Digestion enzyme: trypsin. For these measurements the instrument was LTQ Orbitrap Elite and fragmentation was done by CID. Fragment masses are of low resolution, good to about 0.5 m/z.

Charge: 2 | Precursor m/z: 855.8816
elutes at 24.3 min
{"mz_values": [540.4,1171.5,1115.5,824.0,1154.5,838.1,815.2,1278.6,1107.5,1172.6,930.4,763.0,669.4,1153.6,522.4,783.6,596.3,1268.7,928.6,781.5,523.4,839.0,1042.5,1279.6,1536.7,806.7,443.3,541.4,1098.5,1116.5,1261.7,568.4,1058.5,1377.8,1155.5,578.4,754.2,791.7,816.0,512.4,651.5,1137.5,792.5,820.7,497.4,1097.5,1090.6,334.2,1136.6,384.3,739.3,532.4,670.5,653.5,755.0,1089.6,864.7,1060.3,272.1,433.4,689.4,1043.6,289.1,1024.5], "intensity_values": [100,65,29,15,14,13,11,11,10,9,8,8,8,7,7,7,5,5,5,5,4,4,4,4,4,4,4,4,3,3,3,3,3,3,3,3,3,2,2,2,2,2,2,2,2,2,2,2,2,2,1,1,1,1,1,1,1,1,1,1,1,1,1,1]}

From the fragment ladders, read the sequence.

The precursor ion (m/z 855.8816, charge 2+) has a neutral mass of 1709.749 Da.

y series, reading in from the C-terminus, initial value water plus a proton (19.018):
y? 443.3: +424.3 = an unresolved gap
y? 540.4: +97.1 = P
y? 669.4: +129.0 = E
y? 783.6: +114.2 = N
y? 930.4: +146.8 = a gap consistent with F, or M(+15.99)
y? 1058.5: +128.1 = K/Q
y? 1115.5: +57.0 = G
y? 1278.6: +163.1 = Y
y? 1377.8: +99.2 = V
Difference between MH+ and the last y ion: 333.0 = possibly F + W, or M(+15.99) + W

b-ion series, N-terminus onward, starting at 1.007 (a proton):
b? 334.2: +333.2 = possibly F + W, or M(+15.99) + W
b? 596.3: +262.1 = possibly D + F, or D + M(+15.99), or M + M, or V + Y
b? 781.5: +185.2 = possibly A + N, or G + K/Q
b? 928.6: +147.1 = a gap consistent with F, or M(+15.99)
b? 1042.5: +113.9 = N
b? 1171.5: +129.0 = E
b? 1268.7: +97.2 = P
b? 1536.7: +268.0 = possibly H + M
Delta (MH+ - H2O - last b): 156.0 = R

Partial sequence: <gap 333.2>VYG(K/Q)<gap 147.1>NEP<gap 268.0>R.

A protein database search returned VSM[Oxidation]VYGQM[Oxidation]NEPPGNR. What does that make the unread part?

VSM[Oxidation] accounts for the 333.2 gap (calc. 333.136).
M[Oxidation] accounts for the 147.1 gap (calc. 147.035).
PGN accounts for the 268.0 gap (calc. 268.117).
Whole peptide: calculated 1709.750 Da, measured 1709.749.

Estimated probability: 0.99
What each peak is: 334.2 b(3); 443.3 y(4); 522.4 y(5)-18; 540.4 y(5); 541.4 y(5)+i; 568.4 a(5); 578.4 b(5)-18; 596.3 b(5); 669.4 y(6); 670.5 y(6)+i; 763.0 y(13)^2; 781.5 b(7); 783.6 y(7); 928.6 b(8); 930.4 y(8); 1024.5 b(9)-18; 1042.5 b(9); 1043.6 b(9)+i; 1058.5 y(9); 1098.5 y(10)-17; 1115.5 y(10); 1116.5 y(10)+i; 1153.6 b(10)-18; 1154.5 b(10)-17; 1155.5 b(10)-17+i; 1171.5 b(10); 1172.6 b(10)+i; 1261.7 y(11)-17; 1268.7 b(11); 1278.6 y(11); 1279.6 y(11)+i; 1377.8 y(12); 1536.7 b(14)